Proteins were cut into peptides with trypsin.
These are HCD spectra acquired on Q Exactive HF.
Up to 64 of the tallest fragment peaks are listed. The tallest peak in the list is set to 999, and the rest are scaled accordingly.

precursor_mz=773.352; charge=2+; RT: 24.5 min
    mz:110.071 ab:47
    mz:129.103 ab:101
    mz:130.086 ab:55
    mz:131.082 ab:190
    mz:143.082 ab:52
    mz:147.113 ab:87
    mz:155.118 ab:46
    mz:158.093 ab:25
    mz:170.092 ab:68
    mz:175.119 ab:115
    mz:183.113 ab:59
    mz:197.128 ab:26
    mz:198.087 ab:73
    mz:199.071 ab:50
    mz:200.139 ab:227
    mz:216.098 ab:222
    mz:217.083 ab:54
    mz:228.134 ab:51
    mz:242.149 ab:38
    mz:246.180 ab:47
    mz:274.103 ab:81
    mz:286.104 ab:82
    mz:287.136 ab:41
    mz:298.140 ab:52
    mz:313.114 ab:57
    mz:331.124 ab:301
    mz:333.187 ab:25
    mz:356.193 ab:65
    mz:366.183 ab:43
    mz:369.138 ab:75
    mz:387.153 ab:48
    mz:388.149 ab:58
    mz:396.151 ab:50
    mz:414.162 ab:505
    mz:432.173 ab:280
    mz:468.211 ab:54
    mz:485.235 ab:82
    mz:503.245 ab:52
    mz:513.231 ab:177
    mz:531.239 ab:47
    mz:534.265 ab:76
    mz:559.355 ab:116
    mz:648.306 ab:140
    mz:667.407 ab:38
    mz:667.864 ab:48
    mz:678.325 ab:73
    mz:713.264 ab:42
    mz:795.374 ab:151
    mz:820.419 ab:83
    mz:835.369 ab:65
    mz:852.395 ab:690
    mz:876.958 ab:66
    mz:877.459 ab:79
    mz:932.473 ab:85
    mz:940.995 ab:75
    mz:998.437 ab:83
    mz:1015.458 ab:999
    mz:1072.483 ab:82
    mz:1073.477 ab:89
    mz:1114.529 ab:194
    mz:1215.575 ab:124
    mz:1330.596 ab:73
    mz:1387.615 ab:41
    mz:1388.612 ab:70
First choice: [Carbamidomethyl]-TGDTVYGFNSNTGR - 85%
PTMs: carbamidomethylation on the N-terminus; Molecular formula: C64H96N20O25; Explained intensity: 66%; Cleavages seen: 11 of 13; Precursor neutral mass: 1544.689 Da
Ion assignments:
m/z 131.082: a1
m/z 158.093: y1-17
m/z 175.119: y1
m/z 198.087: b2-18
m/z 199.071: int DT-18
m/z 216.098: b2
m/z 217.083: int DT
m/z 274.103: int GDT
m/z 313.114: b3-18
m/z 331.124: b3
m/z 333.187: y3
m/z 414.162: b4-18
m/z 432.173: b4
m/z 503.245: a5
m/z 513.231: b5-18
m/z 531.239: b5
m/z 534.265: y5
m/z 648.306: y6
m/z 795.374: y7
m/z 835.369: y8-17
m/z 852.395: y8
m/z 998.437: y9-17
m/z 1015.458: y9
m/z 1114.529: y10
m/z 1215.575: y11
m/z 1330.596: y12
m/z 1387.615: y13